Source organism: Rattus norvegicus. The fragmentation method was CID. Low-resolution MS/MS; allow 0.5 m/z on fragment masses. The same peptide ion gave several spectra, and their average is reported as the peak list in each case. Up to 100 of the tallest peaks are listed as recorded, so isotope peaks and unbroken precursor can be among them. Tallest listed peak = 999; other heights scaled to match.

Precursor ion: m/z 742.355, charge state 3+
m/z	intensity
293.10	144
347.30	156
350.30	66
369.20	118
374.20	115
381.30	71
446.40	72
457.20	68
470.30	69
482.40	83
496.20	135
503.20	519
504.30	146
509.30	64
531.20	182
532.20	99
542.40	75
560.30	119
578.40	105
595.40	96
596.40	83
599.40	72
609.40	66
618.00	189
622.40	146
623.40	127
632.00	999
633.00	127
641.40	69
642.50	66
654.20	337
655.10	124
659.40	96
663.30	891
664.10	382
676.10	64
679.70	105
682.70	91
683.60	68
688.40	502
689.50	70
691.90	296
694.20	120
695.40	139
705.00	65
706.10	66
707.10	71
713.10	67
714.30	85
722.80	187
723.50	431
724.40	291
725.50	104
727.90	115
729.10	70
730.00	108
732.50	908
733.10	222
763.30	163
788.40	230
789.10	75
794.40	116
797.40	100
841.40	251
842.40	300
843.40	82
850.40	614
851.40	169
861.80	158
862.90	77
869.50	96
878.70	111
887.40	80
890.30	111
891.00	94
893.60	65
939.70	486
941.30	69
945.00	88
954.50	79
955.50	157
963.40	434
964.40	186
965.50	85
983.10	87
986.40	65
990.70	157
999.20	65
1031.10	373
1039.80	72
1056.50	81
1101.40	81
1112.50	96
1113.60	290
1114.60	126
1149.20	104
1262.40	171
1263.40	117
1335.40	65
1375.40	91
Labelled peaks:
m/z 503.20: y5+
m/z 763.30: y7+
m/z 850.40: y8+
m/z 963.40: y9+
m/z 482.40: y9++
m/z 470.30: b5+
m/z 1262.40: b11+
m/z 632.00: b11++
m/z 688.40: b12++
m/z 797.40: b14++
m/z 861.80: b15++
m/z 890.30: b16++
m/z 939.70: b17++
m/z 1039.80: b19++
m/z 722.80: b13-H2O++
m/z 788.40: b14-H2O++
m/z 1031.10: b19-H2O++
m/z 504.30: y5+ isotope
m/z 851.40: y8+ isotope
m/z 964.40: y9+ isotope
m/z 1263.40: b11+ isotope
Sequences that fit:
* AVAEVEEM(+15.99)C(+57.02)NILSMEGVTVK (firm, 99%)
PTMs: oxidation on M8 and carbamidomethylation on C9
Chemical formula: C92H157N23O34S3
Cleavages seen: 9 of 19
Order not shown by the fragments: A1-V5, E6-I11, T18-V19